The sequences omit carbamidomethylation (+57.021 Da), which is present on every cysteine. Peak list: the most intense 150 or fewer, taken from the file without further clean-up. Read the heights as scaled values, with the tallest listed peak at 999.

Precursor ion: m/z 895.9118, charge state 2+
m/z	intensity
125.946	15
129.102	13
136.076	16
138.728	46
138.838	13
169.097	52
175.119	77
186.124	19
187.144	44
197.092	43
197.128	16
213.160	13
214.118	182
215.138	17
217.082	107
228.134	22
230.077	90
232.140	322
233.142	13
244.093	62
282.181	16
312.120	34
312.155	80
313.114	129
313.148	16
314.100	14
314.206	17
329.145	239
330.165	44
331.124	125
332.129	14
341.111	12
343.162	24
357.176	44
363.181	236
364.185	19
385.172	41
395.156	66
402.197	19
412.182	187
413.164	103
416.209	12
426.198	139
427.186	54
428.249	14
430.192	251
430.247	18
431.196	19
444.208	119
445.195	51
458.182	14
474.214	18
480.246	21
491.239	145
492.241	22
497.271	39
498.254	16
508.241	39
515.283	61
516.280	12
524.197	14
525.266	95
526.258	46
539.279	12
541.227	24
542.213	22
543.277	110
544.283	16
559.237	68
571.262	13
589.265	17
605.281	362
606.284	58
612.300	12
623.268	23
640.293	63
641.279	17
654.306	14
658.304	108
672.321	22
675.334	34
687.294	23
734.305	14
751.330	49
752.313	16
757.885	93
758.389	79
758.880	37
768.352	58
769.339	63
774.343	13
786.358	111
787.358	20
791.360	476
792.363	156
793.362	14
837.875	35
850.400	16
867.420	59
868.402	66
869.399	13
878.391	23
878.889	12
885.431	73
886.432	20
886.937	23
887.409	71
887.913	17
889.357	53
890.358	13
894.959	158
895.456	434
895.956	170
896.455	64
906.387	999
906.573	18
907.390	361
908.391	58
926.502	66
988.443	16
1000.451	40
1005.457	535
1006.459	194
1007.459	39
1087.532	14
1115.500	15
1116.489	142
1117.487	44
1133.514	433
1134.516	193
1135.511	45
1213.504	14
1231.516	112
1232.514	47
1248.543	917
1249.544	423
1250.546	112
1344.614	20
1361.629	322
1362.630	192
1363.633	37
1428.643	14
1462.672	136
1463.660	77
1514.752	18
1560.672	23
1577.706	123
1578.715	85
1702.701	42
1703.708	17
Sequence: VNDTLDQVDWNQMGR (very high, 99%)
Mods: none
Molecular formula: C74H115N23O27S
Error: +2.1 ppm
Cleavages seen: 13 of 14
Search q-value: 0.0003
Observed mass: 1789.809 Da
Residues whose order the peaks leave open: V1-N2
Peak identities:
- 906.387: y7
- 1248.543: y10
- 1005.457: y8
- 791.360: y6
- 1133.514: y9
- 1249.544: y10 isotope
- 605.281: y5
- 907.390: y7 isotope
- 232.140: y2
- 1361.629: y11
- 430.192: b4
- 329.145: b3
- 363.181: y3
- 1006.459: y8 isotope
- 1134.516: y9 isotope
- 1362.630: y11 isotope
- 412.182: b4-H2O
- 214.118: b2
- 792.363: y6 isotope
- 491.239: y4
- 1116.489: y9-NH3
- 1462.672: y12
- 313.114: int. NDT-H2O
- 331.124: int. NDT
- 1577.706: y13
- 444.208: int. NDTL
- 1231.516: y10-NH3
- 1250.546: y10 2nd isotope
- 786.358: b7
- 543.277: b5
- 658.304: b6
- 217.082: int. DT
- 413.164: b4-NH3
- 525.266: b5-H2O
- 230.077: int. ND
- 1578.715: y13 isotope
- 312.155: int. DTL-H2O
- 175.119: y1
- 885.431: b8
- 868.402: b8-NH3
- 640.293: b6-H2O
- 769.339: b7-NH3
- 244.093: int. DQ
- 515.283: a5
- 867.420: b8-H2O
- 768.352: b7-H2O
- 908.391: y7 2nd isotope
- 606.284: y5 isotope
- 889.357: y7-NH3
- 445.195: int. DTLD
- 1232.514: y10-NH3 isotope
- 1135.511: y9 2nd isotope
- 357.176: int. LDQ
- 1117.487: y9-NH3 isotope
- 330.165: int. DTL
- 187.144: int. TL-CO
- 197.092: b2-NH3
- 1000.451: b9
- 1007.459: y8 2nd isotope
- 1363.633: y11 2nd isotope
- 312.120: b3-NH3
- 343.162: int. DQV
- 1560.672: y13-NH3
- 492.241: y4 isotope
- 228.134: int. QV
- 886.432: b8 isotope
- 787.358: b7 isotope
- 431.196: b4 isotope
- 402.197: a4
- 186.124: a2
- 364.185: y3 isotope
- 474.214: y4-NH3
- 641.279: b6-NH3
- 215.138: int. TL
- 544.283: b5 isotope
- 197.128: int. TL-H2O
- 1115.500: y9-H2O
- 1428.643: b12
- 793.362: y6 2nd isotope
- 332.129: int. NDT isotope
- 233.142: y2 isotope
- 890.358: y7-NH3 isotope
- 869.399: b8-NH3 isotope

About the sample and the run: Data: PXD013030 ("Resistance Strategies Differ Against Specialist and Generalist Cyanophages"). Sample conditions: organism: Synechococcus; treatment: cyanophage infection. For digestion, trypsin was used. Fragmentation: HCD; instrument: Q Exactive.